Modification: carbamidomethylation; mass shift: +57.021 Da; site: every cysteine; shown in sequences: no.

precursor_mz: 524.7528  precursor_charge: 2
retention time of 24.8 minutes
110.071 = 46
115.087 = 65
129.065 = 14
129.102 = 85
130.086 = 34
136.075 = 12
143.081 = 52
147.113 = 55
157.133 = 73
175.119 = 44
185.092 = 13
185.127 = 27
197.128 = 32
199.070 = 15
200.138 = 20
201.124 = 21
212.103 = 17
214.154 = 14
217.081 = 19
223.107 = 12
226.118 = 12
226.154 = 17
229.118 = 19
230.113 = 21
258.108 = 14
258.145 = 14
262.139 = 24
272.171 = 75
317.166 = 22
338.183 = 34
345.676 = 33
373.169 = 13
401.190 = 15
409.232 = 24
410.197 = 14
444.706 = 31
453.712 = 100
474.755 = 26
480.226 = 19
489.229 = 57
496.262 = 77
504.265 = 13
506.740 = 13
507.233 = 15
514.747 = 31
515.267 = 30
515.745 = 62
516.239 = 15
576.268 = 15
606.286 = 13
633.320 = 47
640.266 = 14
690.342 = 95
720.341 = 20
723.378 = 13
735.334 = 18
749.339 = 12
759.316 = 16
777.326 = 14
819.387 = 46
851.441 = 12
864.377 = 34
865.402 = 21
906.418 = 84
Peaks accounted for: imm. H = 110.07; a2 = 115.09; b2 = 143.08; y1 = 175.12; int SE-H2O = 199.07; b3-H2O = 212.10; int SE = 217.08; b3 = 230.11; y2 = 272.17; y5^2 = 317.17; y6^2 = 345.68; y7-H2O^2 = 401.19; y3 = 409.23; y7^2 = 410.20; y8-H2O^2 = 444.71; y8^2 = 453.71; y9-H2O^2 = 480.23; y9^2 = 489.23; y4 = 496.26; p-H2O^2 = 515.75; p-NH3^2 = 516.24; y5 = 633.32; b7 = 640.27; y6 = 690.34; b8-H2O = 759.32; b8 = 777.33; y7 = 819.39; y8 = 906.42
Possible peptides:
1) AASEGHSHPR, 0.90
PTMs: none
Formula: C42H65N17O15
Theoretical neutral mass: 1047.4846 Da
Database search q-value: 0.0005
Precursor neutral mass: 1047.491 Da
Order not shown by the fragments: none

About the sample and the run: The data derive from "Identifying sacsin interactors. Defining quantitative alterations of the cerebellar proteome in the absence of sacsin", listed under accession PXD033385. The study's record names Homo sapiens and Mus musculus. Sample conditions: strain: C57BL/6; material: cerebellum; genotype: Sacs knockout; extract: whole tissue lysate (8 M urea); method: Orbitrap Exploris 480. The protein sample was treated with trypsin for digestion. Fragment ions were generated by HCD.